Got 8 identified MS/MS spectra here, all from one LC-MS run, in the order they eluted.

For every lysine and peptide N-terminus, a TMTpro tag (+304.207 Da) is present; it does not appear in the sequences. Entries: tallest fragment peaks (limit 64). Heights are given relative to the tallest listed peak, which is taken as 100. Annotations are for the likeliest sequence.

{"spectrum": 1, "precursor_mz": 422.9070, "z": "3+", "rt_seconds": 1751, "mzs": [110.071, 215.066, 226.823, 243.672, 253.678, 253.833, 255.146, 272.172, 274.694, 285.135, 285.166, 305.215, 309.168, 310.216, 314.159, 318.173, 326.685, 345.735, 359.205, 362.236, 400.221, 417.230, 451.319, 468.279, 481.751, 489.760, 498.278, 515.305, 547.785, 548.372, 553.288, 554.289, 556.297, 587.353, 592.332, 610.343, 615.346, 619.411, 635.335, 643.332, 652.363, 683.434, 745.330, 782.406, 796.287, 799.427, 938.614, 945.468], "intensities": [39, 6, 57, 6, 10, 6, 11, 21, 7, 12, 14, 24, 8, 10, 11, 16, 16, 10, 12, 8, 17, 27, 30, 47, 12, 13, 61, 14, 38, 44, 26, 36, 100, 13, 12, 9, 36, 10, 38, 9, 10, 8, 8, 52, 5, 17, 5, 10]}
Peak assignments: Imm-H (110.071), y2-NH3 (255.146), y2 (272.172), int(FH) (285.135), tag ion (305.215), y5-NH3^2 (318.173), y5^2 (326.685), y6^2 (400.221), p-NH3^3 (417.230), b1 (468.279), b5-NH3^2 (489.760), b5^2 (498.278), y4 (515.305), a2 (587.353), b2 (615.346), y5-NH3 (635.335), y5 (652.363), y6-NH3 (782.406), y6 (799.427)
Hits: {"YFHSRPR": "90%"}

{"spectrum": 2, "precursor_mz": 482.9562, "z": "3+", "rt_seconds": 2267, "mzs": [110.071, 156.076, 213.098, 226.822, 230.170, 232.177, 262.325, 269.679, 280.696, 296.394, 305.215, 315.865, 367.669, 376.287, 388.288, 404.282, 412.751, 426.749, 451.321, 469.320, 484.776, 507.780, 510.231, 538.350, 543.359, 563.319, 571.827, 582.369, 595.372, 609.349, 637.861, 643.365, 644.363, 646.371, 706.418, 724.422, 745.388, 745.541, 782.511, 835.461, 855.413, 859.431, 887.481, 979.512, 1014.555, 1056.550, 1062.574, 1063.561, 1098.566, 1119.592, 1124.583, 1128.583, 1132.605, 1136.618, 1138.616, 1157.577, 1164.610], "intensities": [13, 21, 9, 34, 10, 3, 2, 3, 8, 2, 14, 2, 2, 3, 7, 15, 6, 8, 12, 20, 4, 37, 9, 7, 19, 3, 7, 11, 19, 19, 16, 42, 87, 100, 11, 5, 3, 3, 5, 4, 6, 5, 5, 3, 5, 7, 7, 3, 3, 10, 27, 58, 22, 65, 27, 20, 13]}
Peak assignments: y2^2 (269.679), b2^2 (280.696), tag ion (305.215), a1 (376.287), b1 (404.282), b4^2 (426.749), y1 (451.321), y2 (538.350), b2-NH3 (543.359), y3 (595.372), b3-NH3 (706.418), y4 (724.422), b4-NH3 (835.461), y5 (887.481), b6-NH3 (979.512)
Hits: {"VRYEGSK": "90%"}

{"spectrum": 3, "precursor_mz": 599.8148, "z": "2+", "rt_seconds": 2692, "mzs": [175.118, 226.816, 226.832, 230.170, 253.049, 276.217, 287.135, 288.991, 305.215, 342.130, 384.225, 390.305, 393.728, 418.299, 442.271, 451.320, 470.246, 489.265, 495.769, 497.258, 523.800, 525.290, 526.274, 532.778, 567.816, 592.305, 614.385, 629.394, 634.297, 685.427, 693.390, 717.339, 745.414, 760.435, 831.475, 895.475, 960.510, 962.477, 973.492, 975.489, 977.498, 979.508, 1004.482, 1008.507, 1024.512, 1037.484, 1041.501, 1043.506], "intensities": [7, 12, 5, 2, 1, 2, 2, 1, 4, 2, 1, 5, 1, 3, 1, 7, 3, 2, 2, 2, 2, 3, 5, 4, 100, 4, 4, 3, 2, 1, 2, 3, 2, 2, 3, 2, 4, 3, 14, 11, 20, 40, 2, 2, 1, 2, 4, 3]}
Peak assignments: y1 (175.118), y2-NH3 (287.135), tag ion (305.215), a1 (390.305), b1 (418.299), p-CH4SO^2 (567.816), b3-CH4SO (629.394), y5 (634.297), b3 (693.390), y6-CH4SO (717.339), b4-CH4SO (760.435), b5-CH4SO (831.475), b5 (895.475), b6-CH4SO (960.510), b6 (1024.512)
Hits: {"LM(+15.99)QMAER": "90%"}

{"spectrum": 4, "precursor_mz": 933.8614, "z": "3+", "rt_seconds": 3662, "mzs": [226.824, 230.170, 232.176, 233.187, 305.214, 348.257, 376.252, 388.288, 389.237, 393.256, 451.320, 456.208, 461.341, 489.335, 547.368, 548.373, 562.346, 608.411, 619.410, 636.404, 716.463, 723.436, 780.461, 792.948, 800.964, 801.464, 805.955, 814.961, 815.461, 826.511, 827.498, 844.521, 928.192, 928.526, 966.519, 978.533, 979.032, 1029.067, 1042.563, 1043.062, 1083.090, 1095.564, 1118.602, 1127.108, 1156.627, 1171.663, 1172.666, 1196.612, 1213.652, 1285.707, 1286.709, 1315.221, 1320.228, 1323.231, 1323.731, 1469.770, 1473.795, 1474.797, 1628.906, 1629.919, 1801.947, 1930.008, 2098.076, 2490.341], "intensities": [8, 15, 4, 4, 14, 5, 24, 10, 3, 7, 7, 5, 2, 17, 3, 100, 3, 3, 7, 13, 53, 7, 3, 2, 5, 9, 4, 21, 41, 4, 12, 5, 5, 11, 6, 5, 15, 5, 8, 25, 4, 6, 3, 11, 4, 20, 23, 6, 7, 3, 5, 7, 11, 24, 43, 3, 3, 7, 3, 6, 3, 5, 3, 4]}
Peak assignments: tag ion (305.214), a1 (348.257), b1 (376.252), y1 (451.320), int(PTEQ) (456.208), a2 (461.341), b2 (489.335), y2 (548.373), a3 (608.411), y3 (619.410), b3 (636.404), y4 (716.463), b4 (723.436), b5 (780.461), b10-H2O^2 (805.955), b10^2 (814.961), b10^2 iso1 (815.461), y5-NH3 (827.498), y5 (844.521), p-NH3^3 (928.192), p-NH3^3 iso1 (928.526), b7 (966.519), b13^2 (978.533), b14^2 (1042.563), b8 (1095.564), y8 (1171.663), y8 iso1 (1172.666), b9 (1196.612), b10 (1628.906)
Hits: {"ALFSGGEETKPTEQPAPK": "99%"}

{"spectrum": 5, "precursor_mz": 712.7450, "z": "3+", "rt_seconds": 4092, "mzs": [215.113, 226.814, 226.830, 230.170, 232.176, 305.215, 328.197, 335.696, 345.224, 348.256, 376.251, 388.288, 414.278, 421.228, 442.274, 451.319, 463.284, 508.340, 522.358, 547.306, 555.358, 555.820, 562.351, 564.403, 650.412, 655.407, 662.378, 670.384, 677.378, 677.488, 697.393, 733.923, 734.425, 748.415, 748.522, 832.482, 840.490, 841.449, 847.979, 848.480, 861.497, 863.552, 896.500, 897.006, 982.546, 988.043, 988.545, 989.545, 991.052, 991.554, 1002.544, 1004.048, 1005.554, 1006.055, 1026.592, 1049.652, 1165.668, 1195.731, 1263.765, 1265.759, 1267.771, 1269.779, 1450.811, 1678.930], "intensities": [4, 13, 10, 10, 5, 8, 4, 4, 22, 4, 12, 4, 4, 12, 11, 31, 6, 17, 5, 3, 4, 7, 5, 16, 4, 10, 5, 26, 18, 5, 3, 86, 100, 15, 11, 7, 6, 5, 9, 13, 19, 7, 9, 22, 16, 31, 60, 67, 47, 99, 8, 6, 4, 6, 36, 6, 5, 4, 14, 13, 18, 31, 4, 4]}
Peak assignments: y2-NH3 (215.113), tag ion (305.215), y3-NH3 (328.197), b3^2 (335.696), y3 (345.224), a1 (414.278), b5^2 (421.228), b1 (442.274), b7-NH3^2 (547.306), b2 (555.358), b7^2 (555.820), b3 (670.384), y13^2 (733.923), y13^2 iso1 (734.425), b5 (841.449), y15^2 (847.979), y15^2 iso1 (848.480), b13^2 (896.500), y9 (1026.592), y10-NH3 (1165.668)
Hits: {"HLDGNIRPQTILELGR": "90%"}
Probably co-isolated: ASVDAILK, charge 2, m/z 712.95; its peaks: y1 (451.319), b2 (463.284), b3 (562.351), y2 (564.403), b4 (677.378), y3 (677.488), b5 (748.415), y4 (748.522), b6 (861.497), y5 (863.552), y7 (1049.652)

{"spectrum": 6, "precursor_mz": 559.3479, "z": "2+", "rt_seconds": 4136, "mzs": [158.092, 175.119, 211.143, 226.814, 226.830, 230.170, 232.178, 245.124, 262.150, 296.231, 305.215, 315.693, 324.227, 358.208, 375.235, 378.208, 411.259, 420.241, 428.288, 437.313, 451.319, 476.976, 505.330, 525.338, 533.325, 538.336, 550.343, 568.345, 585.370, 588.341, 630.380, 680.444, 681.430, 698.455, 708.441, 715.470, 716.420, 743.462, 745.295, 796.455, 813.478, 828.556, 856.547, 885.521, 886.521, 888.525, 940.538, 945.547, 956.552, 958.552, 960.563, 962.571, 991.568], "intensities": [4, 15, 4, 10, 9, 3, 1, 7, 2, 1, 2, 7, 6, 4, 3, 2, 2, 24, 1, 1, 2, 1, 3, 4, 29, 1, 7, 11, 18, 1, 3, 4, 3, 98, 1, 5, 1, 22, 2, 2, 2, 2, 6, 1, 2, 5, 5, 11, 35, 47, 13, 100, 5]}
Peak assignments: y1-NH3 (158.092), y1 (175.119), int(IP) (211.143), y2-NH3 (245.124), y2 (262.150), tag ion (305.215), int(IPL) (324.227), y3-NH3 (358.208), y3 (375.235), int(PLLS) (411.259), b1 (420.241), int(IPLL) (437.313), a2 (505.330), b2 (533.325), p-H2O^2 (550.343), y5-NH3 (568.345), y5 (585.370), b3 (630.380), y6-H2O (680.444), y6-NH3 (681.430), y6 (698.455), a4 (715.470), b4 (743.462), a5 (828.556), b5 (856.547)
Hits: {"DIPLLSR": "95%"}

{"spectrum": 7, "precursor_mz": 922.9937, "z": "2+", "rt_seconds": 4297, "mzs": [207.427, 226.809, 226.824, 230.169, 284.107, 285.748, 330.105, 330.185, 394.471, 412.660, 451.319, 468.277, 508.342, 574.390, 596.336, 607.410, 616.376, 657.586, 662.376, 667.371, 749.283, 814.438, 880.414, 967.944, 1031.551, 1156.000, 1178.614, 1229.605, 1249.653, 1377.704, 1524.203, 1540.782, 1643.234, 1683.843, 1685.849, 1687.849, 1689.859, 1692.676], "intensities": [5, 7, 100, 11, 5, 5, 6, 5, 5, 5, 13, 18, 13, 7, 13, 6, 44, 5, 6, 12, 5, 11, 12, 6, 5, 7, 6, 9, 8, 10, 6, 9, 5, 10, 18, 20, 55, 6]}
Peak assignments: b1 (468.277), b2 (596.336), y5 (616.376), b3 (667.371), b4 (814.438), y9 (1031.551), y10 (1178.614), b8 (1229.605), y11 (1249.653), y12 (1377.704)
Hits: {"YQAFTQADLTNLR": "90%"}

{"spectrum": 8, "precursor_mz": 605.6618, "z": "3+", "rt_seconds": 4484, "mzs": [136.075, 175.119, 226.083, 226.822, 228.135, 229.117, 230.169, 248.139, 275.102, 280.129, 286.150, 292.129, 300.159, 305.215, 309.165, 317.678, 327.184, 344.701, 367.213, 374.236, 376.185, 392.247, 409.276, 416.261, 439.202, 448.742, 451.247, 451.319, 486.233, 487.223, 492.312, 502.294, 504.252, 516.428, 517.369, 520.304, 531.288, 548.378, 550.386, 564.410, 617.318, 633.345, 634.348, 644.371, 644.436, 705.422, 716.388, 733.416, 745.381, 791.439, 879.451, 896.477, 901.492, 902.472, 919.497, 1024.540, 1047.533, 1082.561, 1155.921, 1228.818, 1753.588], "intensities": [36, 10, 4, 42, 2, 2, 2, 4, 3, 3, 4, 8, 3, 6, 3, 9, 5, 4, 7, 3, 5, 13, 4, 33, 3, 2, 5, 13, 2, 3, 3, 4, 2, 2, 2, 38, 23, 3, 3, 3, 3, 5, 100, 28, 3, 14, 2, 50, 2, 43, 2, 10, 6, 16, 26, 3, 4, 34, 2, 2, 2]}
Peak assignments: Imm-Y (136.075), y1 (175.119), int(ID) (229.117), y2-NH3 (286.150), int(YQ) (292.129), tag ion (305.215), int(FID) (376.185), b1 (392.247), y3 (416.261), y7-H2O^2 (451.247), a2 (492.312), b2-H2O (502.294), b2 (520.304), y4 (531.288), b3-NH3 (617.318), b3 (634.348), y5 (644.371), a4 (705.422), b4-NH3 (716.388), b4 (733.416), y6 (791.439), b5-NH3 (879.451), b5 (896.477), y7-H2O (901.492), y7-NH3 (902.472), y7 (919.497), b6 (1024.540), y8 (1082.561)
Hits: {"SQNVYQFIDLQR": "99%"}

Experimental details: Proteins were digested with trypsin. Tandem mass spectra were obtained on Orbitrap Fusion Lumos.